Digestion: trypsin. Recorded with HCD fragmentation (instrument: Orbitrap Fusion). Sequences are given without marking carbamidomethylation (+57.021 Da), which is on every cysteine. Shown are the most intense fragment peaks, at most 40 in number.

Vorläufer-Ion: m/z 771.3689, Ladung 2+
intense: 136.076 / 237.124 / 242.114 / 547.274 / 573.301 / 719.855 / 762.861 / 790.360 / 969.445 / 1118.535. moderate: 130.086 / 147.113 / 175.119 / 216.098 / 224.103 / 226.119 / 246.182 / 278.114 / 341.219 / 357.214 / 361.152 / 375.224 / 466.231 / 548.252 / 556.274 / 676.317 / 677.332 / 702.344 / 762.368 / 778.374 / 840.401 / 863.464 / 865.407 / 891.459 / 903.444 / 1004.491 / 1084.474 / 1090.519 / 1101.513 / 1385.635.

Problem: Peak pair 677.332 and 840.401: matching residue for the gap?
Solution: The gap comes to 163.069. The residue that fits is tyrosine (Y), residue mass 163.063.

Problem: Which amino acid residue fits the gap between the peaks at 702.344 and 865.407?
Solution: The separation is 163.063, consistent with tyrosine (Y) at residue mass 163.063.

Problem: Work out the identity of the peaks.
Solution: 175.119 is y1+, 677.332 is y5+, 840.401 is y6+, 969.445 is y7+, 1084.474 is y8+, 1385.635 is y11+, 573.301 is b5+, 702.344 is b6+, 865.407 is b7+, 1090.519 is b9+, 556.274 is b5-NH3+, 762.368 is precursor-H2O++, 762.861 is precursor-NH3++, 226.119 is internal PQ, 278.114 is internal YN, 136.076 is imm Y

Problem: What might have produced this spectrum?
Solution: RTSLDEYPQYNR
Estimated confidence: secure
Next best: none
Probably co-isolated: ASTYNTLNEGDEVK [z=2] - 147.113 is y1+, 246.182 is y2+, 375.224 is y3+, 547.274 is y5+, 676.317 is y6+, 790.360 is y7+, 903.444 is y8+, 1004.491 is y9+, 1118.535 is y10+